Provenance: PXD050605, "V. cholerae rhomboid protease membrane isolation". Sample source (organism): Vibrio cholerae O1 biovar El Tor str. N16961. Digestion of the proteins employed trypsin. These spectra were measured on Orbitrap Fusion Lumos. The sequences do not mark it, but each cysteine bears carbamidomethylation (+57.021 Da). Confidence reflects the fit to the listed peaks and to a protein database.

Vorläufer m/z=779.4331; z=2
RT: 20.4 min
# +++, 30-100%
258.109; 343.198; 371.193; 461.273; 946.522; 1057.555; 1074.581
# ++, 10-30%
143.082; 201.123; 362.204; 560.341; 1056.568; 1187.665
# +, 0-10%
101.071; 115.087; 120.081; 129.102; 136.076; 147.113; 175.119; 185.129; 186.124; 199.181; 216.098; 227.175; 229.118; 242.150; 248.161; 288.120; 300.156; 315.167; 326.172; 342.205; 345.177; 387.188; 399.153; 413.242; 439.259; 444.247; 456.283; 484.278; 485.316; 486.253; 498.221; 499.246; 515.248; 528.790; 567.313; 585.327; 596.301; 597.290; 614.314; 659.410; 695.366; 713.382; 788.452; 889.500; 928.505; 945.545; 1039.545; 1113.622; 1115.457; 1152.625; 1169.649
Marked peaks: Q immonium = 101.071 | a2 = 115.087 | y1-18 = 129.102 | b2 = 143.082 | y1 = 147.113 | int II-28 = 199.181 | int DI-28 = 201.123 | int NT = 216.098 | int II = 227.175 | int DI = 229.118 | int IQ = 242.150 | y2 = 248.161 | b3 = 258.109 | int GTE = 288.120 | int ADI = 300.156 | int VNT = 315.167 | int DII = 342.205 | a4 = 343.198 | y3-17 = 345.177 | y3 = 362.204 | b4 = 371.193 | int GTEV = 387.188 | int ADII = 413.242 | y4-17 = 444.247 | a5 = 456.283 | y4 = 461.273 | b5 = 484.278 | y10-18(2+) = 528.790 | y5 = 560.341 | y11-18(2+) = 585.327 | y6 = 659.410 | y7 = 788.452 | y8 = 889.500 | y9-18 = 928.505 | y9 = 946.522 | y10-18 = 1056.568 | y10-17 = 1057.555 | y10 = 1074.581 | y11-18 = 1169.649 | y11 = 1187.665
Best candidate: AADIIQGTEVVVNTK, highly likely, 90%
PTMs: none; Precursor mass error: +6.8 ppm; Protein match: Transcriptional regulator AsnC (VC_0071, Q9KVR8); Protein positions: 49-63; Precursor neutral mass: 1556.852 Da